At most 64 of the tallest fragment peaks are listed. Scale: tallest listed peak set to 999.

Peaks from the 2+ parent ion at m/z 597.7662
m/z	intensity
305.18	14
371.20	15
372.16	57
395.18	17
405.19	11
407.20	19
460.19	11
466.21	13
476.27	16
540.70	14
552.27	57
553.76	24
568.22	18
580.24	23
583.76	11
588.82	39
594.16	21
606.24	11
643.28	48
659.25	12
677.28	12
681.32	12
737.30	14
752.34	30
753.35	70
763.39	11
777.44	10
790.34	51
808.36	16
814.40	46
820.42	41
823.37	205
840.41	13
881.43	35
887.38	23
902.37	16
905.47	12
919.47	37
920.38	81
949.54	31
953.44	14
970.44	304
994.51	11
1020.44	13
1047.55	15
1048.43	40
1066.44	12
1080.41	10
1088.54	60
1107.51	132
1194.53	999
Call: SHFAAEFEEK, probability 99%
Intensity explained: 70% | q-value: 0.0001 | Protein's organism: Periconia digitata | Residues whose order the peaks leave open: none
Peak identities: 1194.53 precursor, 970.44 y8, 823.37 y7, 1107.51 y9, 372.16 b3, 552.27 y4, 790.34 b7, 643.28 b6, 1048.43 b9, 752.34 y6, 953.44 y8-NH3, 1020.44 a9, 681.32 y5, 405.19 y3, 460.19 b8²⁺

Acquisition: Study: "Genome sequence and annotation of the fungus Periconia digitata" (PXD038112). Material from Periconia digitata was analysed. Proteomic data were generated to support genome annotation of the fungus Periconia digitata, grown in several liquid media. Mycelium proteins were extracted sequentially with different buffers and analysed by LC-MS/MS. Recorded for this sample: strain: Y3 (CNCM I-4278); material: mycelium. The protease used was trypsin. Instrument used: timsTOF Pro.